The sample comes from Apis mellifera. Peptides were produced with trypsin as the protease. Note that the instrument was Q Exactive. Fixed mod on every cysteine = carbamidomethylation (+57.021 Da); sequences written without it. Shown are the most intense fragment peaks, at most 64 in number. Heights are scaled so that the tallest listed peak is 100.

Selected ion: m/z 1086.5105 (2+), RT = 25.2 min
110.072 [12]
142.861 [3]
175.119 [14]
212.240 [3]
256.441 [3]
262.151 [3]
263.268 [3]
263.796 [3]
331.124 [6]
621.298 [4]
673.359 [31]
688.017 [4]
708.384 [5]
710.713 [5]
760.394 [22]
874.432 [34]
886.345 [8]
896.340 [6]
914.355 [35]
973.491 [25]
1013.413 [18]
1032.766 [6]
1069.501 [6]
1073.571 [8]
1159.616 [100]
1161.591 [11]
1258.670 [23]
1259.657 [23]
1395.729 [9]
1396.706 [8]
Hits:
  (ac)-SSQDTTDHVSVVNSPNISSR [probable]
Mods: acetylation on the N-terminus
Calculated monoisotopic mass: 2171.0091 Da
Precursor mass error: -1.2 ppm
Intensity explained: 78%
Bonds covered: 9 of 19
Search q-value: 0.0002
Protein's organism: Apis mellifera
Measured neutral mass: 2171.006 Da
Residues the ladder does not order: S1-D7, S10-V11, P15-S18
Peak assignments: 175.119: y1, 262.151: y2, 673.359: y6, 760.394: y7, 874.432: y8, 973.491: y9, 1159.616: y11, 1258.670: y12, 1395.729: y13, 914.355: b8, 1013.413: b9, 896.340: b8-H2O, 886.345: a8, 331.124: int(SQD), 110.072: immonium H